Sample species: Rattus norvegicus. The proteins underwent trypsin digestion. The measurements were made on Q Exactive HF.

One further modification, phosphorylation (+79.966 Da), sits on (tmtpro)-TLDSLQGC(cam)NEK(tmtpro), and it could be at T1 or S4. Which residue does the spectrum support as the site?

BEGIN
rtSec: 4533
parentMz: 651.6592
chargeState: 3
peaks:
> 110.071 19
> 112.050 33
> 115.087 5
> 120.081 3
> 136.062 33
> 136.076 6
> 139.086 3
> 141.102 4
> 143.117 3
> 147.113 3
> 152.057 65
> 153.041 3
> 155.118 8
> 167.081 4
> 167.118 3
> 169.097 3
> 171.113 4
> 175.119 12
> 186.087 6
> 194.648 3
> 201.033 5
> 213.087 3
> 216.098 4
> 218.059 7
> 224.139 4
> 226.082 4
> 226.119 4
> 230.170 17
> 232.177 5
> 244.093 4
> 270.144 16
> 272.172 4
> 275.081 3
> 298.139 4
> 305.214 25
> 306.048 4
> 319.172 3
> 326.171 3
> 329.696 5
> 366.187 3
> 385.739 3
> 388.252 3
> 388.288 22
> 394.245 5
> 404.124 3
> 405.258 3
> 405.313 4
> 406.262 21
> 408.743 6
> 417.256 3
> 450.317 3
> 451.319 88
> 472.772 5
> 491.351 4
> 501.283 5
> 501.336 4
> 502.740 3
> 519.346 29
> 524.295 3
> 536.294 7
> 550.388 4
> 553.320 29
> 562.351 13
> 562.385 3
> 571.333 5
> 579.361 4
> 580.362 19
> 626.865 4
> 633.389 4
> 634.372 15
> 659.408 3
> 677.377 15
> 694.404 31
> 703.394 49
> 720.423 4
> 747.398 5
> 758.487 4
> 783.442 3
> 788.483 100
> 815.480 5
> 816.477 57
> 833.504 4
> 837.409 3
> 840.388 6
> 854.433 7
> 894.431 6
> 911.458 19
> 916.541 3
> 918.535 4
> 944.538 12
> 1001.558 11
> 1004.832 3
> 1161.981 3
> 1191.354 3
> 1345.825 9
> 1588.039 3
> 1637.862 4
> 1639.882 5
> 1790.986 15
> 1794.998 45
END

Modified at S4: (tmtpro)-TLDS(ph)LQGC(cam)NEK(tmtpro). Checked against b1 at 406.262, b2 at 519.346 and b3 at 634.372: S4 fits, no fit for T1.

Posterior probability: 99%
Fragment matches:
451.319: y1 +K(tmtpro)
580.362: y2 +E
694.404: y3 +N
854.433: y4 +C(cam)
911.458: y5 +G
406.262: b1 +(tmtpro)-T
519.346: b2 +L
634.372: b3 +D
562.351: y2-H2O
677.377: y3-NH3
837.409: y4-NH3
894.431: y5-NH3
501.336: b2-H2O
703.394: b4-H3PO4
816.477: b5-H3PO4
944.538: b6-H3PO4
1001.558: b7-H3PO4
491.351: a2
404.124: int C(cam)NE
305.214: whole tag